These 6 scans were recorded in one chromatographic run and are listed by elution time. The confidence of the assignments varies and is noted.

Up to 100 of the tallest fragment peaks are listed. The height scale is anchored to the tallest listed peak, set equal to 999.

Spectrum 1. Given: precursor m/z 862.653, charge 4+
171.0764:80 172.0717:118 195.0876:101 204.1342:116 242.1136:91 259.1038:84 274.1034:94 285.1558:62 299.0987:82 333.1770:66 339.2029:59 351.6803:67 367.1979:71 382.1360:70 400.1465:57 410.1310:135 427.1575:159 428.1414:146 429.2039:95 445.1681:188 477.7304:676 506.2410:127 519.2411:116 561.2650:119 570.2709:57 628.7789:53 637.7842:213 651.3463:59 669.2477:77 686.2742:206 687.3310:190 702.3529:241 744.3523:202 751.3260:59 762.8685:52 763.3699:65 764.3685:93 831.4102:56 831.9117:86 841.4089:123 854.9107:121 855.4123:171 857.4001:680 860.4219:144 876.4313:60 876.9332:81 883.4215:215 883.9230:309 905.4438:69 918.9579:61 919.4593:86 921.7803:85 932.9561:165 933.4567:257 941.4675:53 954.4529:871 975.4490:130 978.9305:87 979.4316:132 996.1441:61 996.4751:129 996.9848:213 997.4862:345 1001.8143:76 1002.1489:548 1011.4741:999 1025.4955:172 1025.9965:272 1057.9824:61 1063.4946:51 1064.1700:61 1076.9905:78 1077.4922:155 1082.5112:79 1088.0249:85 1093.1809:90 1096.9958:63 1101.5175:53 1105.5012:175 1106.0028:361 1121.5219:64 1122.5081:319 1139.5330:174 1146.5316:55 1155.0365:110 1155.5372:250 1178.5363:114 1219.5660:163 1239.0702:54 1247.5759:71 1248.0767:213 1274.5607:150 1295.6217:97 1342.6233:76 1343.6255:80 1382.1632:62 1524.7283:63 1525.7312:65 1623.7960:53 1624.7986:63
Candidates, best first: {"GNSGEP(ox)GAP(ox)GSKGDTGAKGEP(ox)GPVGVQGPP(ox)GPAGEEGK": "35%", "none of these": "65%"}
Assignments: 171.0764 int P(ox)G | 172.0717 b2 | 204.1342 y2 | 242.1136 int P(ox)GA | 259.1038 b3 | 274.1034 int SGE | 285.1558 int GVQ | 299.0987 b4-NH3 | 333.1770 y3 | 367.1979 int P(ox)GPV | 427.1575 b5-H2O | 428.1414 b5-NH3 | 429.2039 y9^2 | 445.1681 b5 | 477.7304 y10^2 | 506.2410 y11^2 | 519.2411 y5 | 561.2650 y12-H2O^2 | 570.2709 y12^2 | 669.2477 b8-NH3 | 686.2742 b8 | 687.3310 y7 | 744.3523 y8 | 831.4102 y18^2 | 831.9117 y18^2 iso1 | 857.4001 y9 | 954.4529 y10 | 978.9305 b22^2 | 979.4316 b22^2 iso1 | 1001.8143 y33^3 | 1011.4741 y11 | 1076.9905 b24^2 | 1077.4922 b24^2 iso1 | 1096.9958 b25-NH3^2 | 1105.5012 b25^2 | 1106.0028 b25^2 iso1 | 1121.5219 y12-H2O | 1122.5081 y12-NH3 | 1139.5330 y12 | 1146.5316 b26-NH3^2 | 1155.0365 b26^2 | 1155.5372 b26^2 iso1 | 1239.0702 b28-NH3^2 | 1247.5759 b28^2 | 1295.6217 y14 | 1343.6255 b30-H2O^2

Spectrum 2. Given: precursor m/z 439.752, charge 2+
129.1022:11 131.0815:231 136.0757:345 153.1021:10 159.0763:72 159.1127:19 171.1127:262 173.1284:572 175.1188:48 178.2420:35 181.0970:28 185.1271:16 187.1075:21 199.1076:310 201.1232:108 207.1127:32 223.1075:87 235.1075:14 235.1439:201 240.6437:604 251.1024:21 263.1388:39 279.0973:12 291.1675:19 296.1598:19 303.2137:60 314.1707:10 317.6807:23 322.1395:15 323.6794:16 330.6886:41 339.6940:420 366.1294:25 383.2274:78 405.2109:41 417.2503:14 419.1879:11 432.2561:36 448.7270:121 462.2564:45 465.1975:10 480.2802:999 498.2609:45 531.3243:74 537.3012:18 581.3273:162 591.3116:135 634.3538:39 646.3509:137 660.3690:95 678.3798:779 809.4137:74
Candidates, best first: {"LSPFMRK": "60%", "none of these": "40%"}
Assignments: 129.1022 y1-H2O | 173.1284 a2 | 201.1232 b2 | 291.1675 y4^2 | 303.2137 y2 | 339.6940 y5^2 | 581.3273 y4 | 678.3798 y5

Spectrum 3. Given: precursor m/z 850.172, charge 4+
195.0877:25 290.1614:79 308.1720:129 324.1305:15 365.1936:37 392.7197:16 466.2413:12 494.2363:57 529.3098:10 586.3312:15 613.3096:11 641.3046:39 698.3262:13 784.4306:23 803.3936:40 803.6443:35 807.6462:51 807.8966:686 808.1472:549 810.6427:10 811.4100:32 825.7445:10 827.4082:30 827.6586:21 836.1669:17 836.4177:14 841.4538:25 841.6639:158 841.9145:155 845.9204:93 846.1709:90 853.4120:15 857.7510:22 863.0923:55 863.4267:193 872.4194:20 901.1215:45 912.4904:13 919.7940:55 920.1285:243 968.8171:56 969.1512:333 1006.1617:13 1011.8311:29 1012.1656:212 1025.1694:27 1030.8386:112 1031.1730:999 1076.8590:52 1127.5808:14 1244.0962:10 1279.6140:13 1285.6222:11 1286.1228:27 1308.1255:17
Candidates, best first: {"GLHGEFGLP(ox)GP(ox)AGPRGERGPP(ox)GESGAAGPTGPIGSR": "10%", "GLHGEFGLP(ox)GPAGP(ox)RGERGPP(ox)GESGAAGPTGPIGSR": "10%", "GLHGEFGLP(ox)GPAGPRGERGP(ox)P(ox)GESGAAGPTGPIGSR": "10%", "none of these": "70%"}
The fragments leave the site open.
Assignments for the leading candidate: 290.1614 b3-H2O | 308.1720 b3 | 365.1936 b4 | 392.7197 y8^2 | 466.2413 a5 | 494.2363 b5 | 529.3098 y5 | 586.3312 y6 | 613.3096 a6 | 641.3046 b6 | 698.3262 b7 | 784.4306 y8 | 807.6462 y34^4 | 811.4100 b8 | 841.4538 y9 | 845.9204 prec-NH3^4 | 846.1709 prec-NH3^4 iso1 | 863.0923 y28^3 | 912.4904 y10 | 919.7940 y30^3 | 968.8171 y31^3 | 1011.8311 y32^3 | 1030.8386 y33^3 | 1127.5808 y13 | 1285.6222 y28-NH3^2 | 1286.1228 y28-NH3^2 iso1

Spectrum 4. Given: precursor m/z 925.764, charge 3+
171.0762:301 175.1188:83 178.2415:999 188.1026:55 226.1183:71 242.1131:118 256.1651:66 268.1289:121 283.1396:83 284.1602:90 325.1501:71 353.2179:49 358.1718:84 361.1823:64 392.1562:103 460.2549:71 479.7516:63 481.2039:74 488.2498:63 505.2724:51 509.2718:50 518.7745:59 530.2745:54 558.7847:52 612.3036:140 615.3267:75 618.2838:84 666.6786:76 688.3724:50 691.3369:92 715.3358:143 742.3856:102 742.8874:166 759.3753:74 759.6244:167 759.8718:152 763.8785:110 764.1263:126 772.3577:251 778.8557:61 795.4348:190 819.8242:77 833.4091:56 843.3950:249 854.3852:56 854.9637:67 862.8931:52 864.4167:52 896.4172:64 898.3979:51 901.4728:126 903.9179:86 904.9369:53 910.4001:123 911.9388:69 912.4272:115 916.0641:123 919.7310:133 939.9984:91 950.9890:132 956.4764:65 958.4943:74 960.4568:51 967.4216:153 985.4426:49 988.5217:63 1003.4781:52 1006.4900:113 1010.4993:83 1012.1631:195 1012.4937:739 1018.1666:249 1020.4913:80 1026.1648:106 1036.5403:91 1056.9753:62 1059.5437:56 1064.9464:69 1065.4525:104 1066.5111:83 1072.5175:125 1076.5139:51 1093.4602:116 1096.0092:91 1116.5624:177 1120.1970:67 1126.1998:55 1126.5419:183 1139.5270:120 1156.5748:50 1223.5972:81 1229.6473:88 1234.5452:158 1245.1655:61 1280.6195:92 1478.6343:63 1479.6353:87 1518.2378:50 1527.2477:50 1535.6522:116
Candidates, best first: {"QGPSGASGERGPP(ox)GP(ox)MGPP(ox)GLAGPP(ox)GESGR": "20%", "QGPSGASGERGPP(ox)GPM(ox)GPP(ox)GLAGPP(ox)GESGR": "15%", "none of these": "65%"}
The fragments leave the site open.
Assignments for the leading candidate: 175.1188 y1 | 226.1183 int AGP | 242.1131 int GPS | 268.1289 int GPP(ox) | 283.1396 b3 | 284.1602 int P(ox)GL | 325.1501 int GPP(ox)G | 358.1718 y7^2 | 481.2039 b6-NH3 | 509.2718 int PP(ox)GLAG | 612.3036 y13^2 | 618.2838 y6 | 715.3358 y7 | 772.3577 y8 | 843.3950 y9 | 896.4172 y19^2 | 910.4001 b20^2 | 956.4764 y10 | 967.4216 b11-NH3 | 1096.0092 y23^2 | 1126.5419 y12 | 1139.5270 y24^2 | 1223.5972 y13 | 1234.5452 b14-NH3 | 1280.6195 y14 | 1478.6343 b16-NH3 | 1479.6353 b16-NH3 iso1 | 1535.6522 b17-NH3

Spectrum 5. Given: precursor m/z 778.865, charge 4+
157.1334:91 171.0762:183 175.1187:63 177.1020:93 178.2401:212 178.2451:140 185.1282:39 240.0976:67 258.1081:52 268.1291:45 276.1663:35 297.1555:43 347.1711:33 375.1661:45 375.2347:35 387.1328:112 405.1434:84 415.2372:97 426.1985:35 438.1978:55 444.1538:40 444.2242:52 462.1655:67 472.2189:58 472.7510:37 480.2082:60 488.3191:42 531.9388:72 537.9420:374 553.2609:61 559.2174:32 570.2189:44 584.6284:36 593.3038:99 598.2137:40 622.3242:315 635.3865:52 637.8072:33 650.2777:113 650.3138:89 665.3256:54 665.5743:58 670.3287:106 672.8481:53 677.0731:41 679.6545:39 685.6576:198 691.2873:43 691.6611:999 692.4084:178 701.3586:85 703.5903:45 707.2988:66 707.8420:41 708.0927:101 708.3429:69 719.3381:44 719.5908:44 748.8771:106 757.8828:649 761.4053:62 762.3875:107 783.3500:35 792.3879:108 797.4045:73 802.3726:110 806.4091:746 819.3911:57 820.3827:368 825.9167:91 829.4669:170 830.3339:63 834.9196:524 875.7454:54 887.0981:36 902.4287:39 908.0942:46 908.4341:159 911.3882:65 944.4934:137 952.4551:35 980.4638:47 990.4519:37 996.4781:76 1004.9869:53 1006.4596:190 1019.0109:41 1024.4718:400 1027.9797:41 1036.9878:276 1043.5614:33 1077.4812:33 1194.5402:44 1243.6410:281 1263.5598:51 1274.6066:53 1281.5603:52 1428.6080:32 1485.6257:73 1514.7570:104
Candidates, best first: {"GFP(ox)GPP(ox)GP(ox)DGLP(ox)GSM(ox)GPP(ox)GTP(ox)SVDHGFLVTR": "55%", "GFP(ox)GP(ox)P(ox)GPDGLP(ox)GSM(ox)GPP(ox)GTP(ox)SVDHGFLVTR": "10%", "none of these": "35%"}
The fragments leave the site open.
Assignments for the leading candidate: 171.0762 int P(ox)G | 175.1187 y1 | 177.1020 a2 | 240.0976 int P(ox)GS-H2O | 258.1081 int P(ox)GS | 268.1291 int P(ox)GP | 276.1663 y2 | 347.1711 a4 | 375.1661 b4 | 375.2347 y3 | 405.1434 int P(ox)GSM(ox) | 415.2372 y7^2 | 438.1978 int P(ox)GPP(ox)G | 444.2242 a5 | 462.1655 int P(ox)GSM(ox)G | 472.2189 b5 | 472.7510 y8^2 | 488.3191 y4 | 537.9420 y15^3 | 559.2174 int P(ox)GSM(ox)GP | 622.3242 y11^2 | 635.3865 y5 | 672.8481 y12^2 | 691.6611 y20^3 | 692.4084 y6 | 701.3586 y13^2 | 748.8771 y14-H2O^2 | 757.8828 y14^2 | 797.4045 y15-H2O^2 | 806.4091 y15^2 | 825.9167 y16-H2O^2 | 829.4669 y7 | 834.9196 y16^2 | 908.4341 y17^2 | 944.4934 y8 | 980.4638 y19^2 | 1004.9869 y20-CH4SO^2 | 1027.9797 y20-H2O^2 | 1036.9878 y20^2 | 1043.5614 y9 | 1243.6410 y11 | 1514.7570 y14

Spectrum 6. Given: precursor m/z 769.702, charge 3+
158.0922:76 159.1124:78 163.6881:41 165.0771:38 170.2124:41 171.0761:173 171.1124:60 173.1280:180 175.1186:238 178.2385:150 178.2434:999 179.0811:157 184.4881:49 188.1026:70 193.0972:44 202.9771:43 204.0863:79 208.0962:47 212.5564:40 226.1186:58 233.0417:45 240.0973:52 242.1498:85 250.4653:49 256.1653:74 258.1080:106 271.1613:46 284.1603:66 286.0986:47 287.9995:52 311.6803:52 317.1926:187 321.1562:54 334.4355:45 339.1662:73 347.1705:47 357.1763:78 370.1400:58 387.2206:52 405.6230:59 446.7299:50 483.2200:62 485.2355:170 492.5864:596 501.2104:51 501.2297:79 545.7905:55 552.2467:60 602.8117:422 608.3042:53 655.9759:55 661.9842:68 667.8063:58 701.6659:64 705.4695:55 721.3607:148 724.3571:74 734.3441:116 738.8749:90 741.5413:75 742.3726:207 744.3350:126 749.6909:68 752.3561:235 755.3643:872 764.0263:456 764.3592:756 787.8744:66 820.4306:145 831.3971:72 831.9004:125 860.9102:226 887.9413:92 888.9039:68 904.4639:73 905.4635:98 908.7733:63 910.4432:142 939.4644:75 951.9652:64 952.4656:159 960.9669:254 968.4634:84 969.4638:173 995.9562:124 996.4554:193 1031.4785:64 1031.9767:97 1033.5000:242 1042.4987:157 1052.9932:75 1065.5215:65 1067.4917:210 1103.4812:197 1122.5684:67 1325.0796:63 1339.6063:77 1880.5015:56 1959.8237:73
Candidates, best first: {"(carb)-YYTVFDRDNNRVGFAEAAR": "35%", "none of these": "65%"}
Assignments: 158.0922 y1-NH3 | 175.1186 y1 | 179.0811 a1 | 317.1926 y3 | 370.1400 b2 | 545.7905 y10^2 | 552.2467 b8^2 | 602.8117 y11^2 | 721.3607 y7 | 744.3350 b11^2 | 764.0263 prec-NH3^3 | 764.3592 prec-NH3^3 iso1 | 820.4306 y8 | 860.9102 y15-NH3^2 | 910.4432 y16-NH3^2 | 960.9669 y17-NH3^2 | 995.9562 b16^2 | 996.4554 b16^2 iso1 | 1031.4785 b17^2 | 1031.9767 b17^2 iso1 | 1042.4987 y18-NH3^2 | 1103.4812 b8

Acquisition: The sample comes from Homo sapiens. Sample details: material: post mortem brain cortex. The proteins had been digested by trypsin. Peptides were fragmented with HCD and the spectra were recorded on Orbitrap Fusion Lumos.